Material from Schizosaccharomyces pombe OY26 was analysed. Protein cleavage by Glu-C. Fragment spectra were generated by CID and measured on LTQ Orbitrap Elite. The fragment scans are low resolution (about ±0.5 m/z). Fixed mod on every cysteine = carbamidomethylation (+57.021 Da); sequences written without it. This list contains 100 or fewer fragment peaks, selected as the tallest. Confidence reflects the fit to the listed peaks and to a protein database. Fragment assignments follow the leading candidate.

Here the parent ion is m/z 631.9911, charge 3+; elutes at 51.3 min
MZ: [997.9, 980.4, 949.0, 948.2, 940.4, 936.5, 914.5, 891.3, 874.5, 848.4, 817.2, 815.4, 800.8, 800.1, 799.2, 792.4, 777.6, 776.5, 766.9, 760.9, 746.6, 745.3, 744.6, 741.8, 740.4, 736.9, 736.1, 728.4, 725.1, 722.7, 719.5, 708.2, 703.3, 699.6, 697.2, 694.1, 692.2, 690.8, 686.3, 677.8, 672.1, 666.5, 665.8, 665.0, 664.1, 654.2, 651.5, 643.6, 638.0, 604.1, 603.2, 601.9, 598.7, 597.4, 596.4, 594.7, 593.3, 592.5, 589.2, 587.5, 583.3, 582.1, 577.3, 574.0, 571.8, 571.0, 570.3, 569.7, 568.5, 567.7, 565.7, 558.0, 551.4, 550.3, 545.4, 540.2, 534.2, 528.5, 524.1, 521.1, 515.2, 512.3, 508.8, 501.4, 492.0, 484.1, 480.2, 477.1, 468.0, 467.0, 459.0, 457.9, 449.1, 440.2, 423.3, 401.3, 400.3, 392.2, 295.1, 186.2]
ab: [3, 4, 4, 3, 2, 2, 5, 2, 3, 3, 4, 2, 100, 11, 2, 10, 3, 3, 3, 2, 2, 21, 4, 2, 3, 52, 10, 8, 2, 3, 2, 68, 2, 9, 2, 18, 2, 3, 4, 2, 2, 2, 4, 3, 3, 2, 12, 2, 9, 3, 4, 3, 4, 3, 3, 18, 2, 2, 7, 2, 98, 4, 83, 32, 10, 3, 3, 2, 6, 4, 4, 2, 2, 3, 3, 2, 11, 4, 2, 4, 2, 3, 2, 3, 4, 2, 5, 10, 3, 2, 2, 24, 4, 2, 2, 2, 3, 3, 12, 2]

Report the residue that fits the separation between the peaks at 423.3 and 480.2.
That is a gap of 56.9, so it matches glycine (G) (residue mass 57.0).

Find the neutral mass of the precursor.
1892.951 Da, found by subtracting 1.00728 from the m/z and multiplying the difference by 3.

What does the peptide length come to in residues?
Residues: 16.

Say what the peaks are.
ion	m/z
y2	295.1
y3	423.3
y4	480.2
y5	593.3
y8	980.4
b5	570.3
b8	914.5
b8 2+	457.9
b10 2+	594.7
b11 2+	651.5
b12 2+	708.2
b13 2+	736.9
b14 2+	800.8
b14 3+	534.2
b15 3+	583.3

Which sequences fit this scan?
GERARTKDCNLLGKFE - very strong, 99%

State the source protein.
Probable heat shock protein ssa1 (ssa1, Q10265), residues 443 to 458; it is shared, with other genes numbering 1.

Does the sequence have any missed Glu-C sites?
1 skipped, after E2.

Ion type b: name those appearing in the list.
b5, b8, b10, b11, b12, b13, b14 and b15.

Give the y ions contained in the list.
y2, y3, y4, y5 and y8.